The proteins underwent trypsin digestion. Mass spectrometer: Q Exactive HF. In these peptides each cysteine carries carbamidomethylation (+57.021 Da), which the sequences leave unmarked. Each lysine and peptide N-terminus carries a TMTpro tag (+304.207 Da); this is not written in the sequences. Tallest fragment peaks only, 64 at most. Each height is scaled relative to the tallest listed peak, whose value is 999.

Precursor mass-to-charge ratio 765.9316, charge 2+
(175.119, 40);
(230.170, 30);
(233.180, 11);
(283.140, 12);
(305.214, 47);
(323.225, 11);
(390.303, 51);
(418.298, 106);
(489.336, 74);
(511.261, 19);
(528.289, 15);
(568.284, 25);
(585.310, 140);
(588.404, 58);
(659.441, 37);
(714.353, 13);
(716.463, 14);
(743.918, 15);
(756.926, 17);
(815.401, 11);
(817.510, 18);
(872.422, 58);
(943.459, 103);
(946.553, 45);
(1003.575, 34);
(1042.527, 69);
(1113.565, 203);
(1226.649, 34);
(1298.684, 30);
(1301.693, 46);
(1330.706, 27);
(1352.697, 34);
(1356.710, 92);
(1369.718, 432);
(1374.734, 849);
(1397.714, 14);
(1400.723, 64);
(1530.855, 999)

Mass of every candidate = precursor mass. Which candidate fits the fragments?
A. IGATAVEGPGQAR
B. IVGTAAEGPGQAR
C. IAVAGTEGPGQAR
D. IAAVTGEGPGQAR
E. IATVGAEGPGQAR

C - IAVAGTEGPGQAR. b and y ions that find a matching peak: 9 for A, 9 for B, 17 for C, 13 for D and 11 for E.

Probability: 99%
Labelled peaks:
y1	175.119
int. PGQ	283.140
whole tag	305.214
a1	390.303
b1	418.298
b2	489.336
y5-NH3	511.261
y5	528.289
y6-NH3	568.284
y6	585.310
b3	588.404
b4	659.441
y7	714.353
b5	716.463
parent-H2O(2+)	756.926
y8	815.401
b6	817.510
y9	872.422
y10	943.459
b7	946.553
b8	1003.575
y11	1042.527
y12	1113.565
parent	1530.855